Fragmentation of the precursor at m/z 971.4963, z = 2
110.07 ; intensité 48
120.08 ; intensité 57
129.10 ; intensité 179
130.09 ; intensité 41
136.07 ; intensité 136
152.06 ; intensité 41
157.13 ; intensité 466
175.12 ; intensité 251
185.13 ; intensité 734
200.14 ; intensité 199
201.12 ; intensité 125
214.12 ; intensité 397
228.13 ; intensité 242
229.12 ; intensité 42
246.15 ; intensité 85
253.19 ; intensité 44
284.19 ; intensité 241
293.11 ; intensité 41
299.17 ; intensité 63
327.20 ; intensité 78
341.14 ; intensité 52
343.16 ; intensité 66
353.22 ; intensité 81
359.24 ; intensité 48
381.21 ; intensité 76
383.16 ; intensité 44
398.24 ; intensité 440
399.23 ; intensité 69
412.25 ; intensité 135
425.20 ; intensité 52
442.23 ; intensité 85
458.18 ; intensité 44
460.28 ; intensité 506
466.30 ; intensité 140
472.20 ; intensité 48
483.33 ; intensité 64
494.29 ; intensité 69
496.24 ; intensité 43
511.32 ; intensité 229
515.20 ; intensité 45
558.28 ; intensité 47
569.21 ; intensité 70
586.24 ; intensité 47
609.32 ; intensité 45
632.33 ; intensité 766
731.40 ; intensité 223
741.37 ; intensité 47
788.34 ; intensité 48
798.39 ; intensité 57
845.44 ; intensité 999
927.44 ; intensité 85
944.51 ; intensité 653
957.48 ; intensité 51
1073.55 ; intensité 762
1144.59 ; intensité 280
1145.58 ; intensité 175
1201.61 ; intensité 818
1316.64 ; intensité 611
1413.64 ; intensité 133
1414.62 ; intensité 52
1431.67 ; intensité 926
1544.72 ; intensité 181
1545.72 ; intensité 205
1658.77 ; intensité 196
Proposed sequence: AIVNLDDGAEVNVGDTLAR (high)
Chemical formula: C81H136N24O31
Calculated mass: 1940.9803 Da
Mass error: -1.2 ppm
Matched intensity: 83%
Backbone bonds with an ion: 16 of 18
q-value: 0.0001
From protein: DNA-directed RNA polymerase subunit beta' (rpoC, Q9KV29)
Protein positions: 1105-1123
Measured neutral mass: 1940.978 Da
Residues the ladder does not order: A1-I2, G14-D15
Marked peaks: y1 at 175.12, y2 at 246.15, y3 at 359.24, y4 at 460.28, y6 at 632.33, y7 at 731.40, y8 at 845.44, y9 at 944.51, y10 at 1073.55, y11 at 1144.59, y12 at 1201.61, y13 at 1316.64, y14 at 1431.67, y16 at 1658.77, b2 at 185.13, b3 at 284.19, b4 at 398.24, b5 at 511.32, b7 at 741.37, b8 at 798.39, y5-NH3 at 558.28, y14-H2O at 1413.64, y14-NH3 at 1414.62, b4-NH3 at 381.21, b5-NH3 at 494.29, b6-NH3 at 609.32, a2 at 157.13, a5 at 483.33, internal-NL-CO at 200.14, internal-LD-CO at 201.12, internal-VN at 214.12, internal-NL at 228.13, internal-LD at 229.12, internal-IVN at 327.20, internal-NLD at 343.16, internal-VNLD at 442.23

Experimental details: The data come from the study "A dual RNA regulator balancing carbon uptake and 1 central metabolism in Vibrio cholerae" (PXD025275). Species sampled: Vibrio cholerae O1 biovar El Tor str. N16961. Recorded for this sample: material: cell lysate immunoprecipitate; genotype: wild type with SPA-tagged vcdP over-expression plasmid; treatment: anti-FLAG pull-down; medium: LB; time: mid-log phase. The proteins were cleaved with trypsin. Instrument = Q Exactive Plus; fragmentation = HCD.